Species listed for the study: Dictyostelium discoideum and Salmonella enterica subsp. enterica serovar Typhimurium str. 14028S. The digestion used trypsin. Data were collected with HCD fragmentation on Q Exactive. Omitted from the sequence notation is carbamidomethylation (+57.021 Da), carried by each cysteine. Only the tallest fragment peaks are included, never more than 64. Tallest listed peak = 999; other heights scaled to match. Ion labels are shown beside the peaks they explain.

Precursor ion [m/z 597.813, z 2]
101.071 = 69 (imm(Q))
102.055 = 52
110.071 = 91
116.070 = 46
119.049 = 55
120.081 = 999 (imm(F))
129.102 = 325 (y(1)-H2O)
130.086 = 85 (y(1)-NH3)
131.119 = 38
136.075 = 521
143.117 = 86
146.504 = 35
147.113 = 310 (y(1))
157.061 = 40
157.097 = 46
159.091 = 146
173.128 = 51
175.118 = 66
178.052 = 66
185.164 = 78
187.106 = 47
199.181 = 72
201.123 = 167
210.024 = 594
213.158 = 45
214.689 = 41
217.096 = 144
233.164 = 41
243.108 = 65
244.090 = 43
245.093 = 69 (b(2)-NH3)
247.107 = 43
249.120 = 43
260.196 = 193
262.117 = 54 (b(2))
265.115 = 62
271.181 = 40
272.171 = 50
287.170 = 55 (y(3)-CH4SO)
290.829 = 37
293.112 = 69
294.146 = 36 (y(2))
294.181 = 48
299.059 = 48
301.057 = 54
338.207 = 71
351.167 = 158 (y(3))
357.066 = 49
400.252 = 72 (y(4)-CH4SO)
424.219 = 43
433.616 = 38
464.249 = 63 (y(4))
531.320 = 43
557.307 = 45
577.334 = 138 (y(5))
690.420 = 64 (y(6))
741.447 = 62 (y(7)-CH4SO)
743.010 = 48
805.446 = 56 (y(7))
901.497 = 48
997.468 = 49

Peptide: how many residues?
The peptide is 10 residues long.

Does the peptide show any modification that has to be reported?
Yes, the peptide bears oxidation on M9.

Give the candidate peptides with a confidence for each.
{"FNQDLLLGM(+15.99)K": "99%"}

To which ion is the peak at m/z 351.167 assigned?
m/z 351.167 represents y(3), namely the last 3 residues (GMK), charge 1+.

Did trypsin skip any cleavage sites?
Zero.

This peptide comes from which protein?
TSET complex member tstF (tstF, Q54K14, Dictyostelium discoideum), residues 441 to 450.